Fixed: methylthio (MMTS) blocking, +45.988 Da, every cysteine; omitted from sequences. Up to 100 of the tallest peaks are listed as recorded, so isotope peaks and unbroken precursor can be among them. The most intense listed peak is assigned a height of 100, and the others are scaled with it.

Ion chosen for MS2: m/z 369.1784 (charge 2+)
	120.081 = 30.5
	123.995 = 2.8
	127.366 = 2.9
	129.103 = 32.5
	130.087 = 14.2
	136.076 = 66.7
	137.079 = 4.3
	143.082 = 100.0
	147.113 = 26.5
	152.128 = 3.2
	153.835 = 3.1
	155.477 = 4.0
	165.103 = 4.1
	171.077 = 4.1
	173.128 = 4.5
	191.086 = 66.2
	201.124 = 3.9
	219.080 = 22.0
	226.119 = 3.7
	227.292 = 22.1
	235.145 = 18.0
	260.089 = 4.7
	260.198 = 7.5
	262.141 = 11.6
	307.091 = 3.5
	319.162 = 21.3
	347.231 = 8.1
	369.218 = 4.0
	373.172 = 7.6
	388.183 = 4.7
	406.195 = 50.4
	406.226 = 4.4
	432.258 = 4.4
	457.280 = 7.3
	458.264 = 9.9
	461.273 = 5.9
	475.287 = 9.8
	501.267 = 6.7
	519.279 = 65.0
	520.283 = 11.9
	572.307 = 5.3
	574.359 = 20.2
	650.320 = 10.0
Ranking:
  SMLSGDK (prob. 0.99)
Mods: none | Chemical formula: C29H52N8O12S | Calculated mass: 736.3425 Da | Mass error: -0.4 ppm | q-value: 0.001 | Neutral mass: 736.342 Da | Order not shown by the fragments: none
Fragment ions: y1-H2O 129.103, y1-NH3 130.087, y1 147.113, int. LS-CO 173.128, a2 191.086, int. LS 201.124, b2 219.080, int. SGD 260.089, y2 262.141, y3 319.162, int. LSGD 373.172, y4-H2O 388.183, y4 406.195, y5-H2O 501.267, y5 519.279, y5 iso1 520.283, y6 650.320

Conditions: The sample was sourced from Arabidopsis thaliana. Proteins were cut into peptides with trypsin. Precursors were fragmented using HCD; instrument: Orbitrap Exploris 480.